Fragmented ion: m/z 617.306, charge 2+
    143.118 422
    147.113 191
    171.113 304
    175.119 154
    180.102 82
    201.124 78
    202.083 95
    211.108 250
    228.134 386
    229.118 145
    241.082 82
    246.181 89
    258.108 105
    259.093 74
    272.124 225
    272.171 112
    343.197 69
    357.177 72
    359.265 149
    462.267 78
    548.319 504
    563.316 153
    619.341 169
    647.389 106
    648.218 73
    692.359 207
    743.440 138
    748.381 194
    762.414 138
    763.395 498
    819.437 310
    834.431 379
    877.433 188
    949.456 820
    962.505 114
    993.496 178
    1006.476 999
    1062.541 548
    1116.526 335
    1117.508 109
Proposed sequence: VQEEEMELVK
Match confidence: confident
Modifications: none
Elemental formula: C52H88N12O20S
Explained intensity: 30%
Bonds covered: 5 of 9
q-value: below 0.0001
Protein match: Echinoderm microtubule-associated protein-like 3 (Eml3, Q8VC03)
Location: 25-34
Organism: Mus musculus
Order taken from the database: V1-Q2, E4-E7
Peak annotations:
* 147.113 = y1
* 246.181 = y2
* 359.265 = y3
* 877.433 = y7
* 1006.476 = y8
* 228.134 = b2
* 357.177 = b3
* 1116.526 = y9-H2O
* 1117.508 = y9-NH3
* 211.108 = b2-NH3

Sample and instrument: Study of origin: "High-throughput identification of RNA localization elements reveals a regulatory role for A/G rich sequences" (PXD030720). Source organism: Mus musculus. Experimental condition: material: RNA pull-down eluate from differentiated neuronal cell lysate; extract: desthiobiotinylated RNA affinity purification. Protease: trypsin. Instrument | Q Exactive HF. These are deconvoluted peaks, so an ion of higher charge, the precursor included, can appear at its 1+ m/z.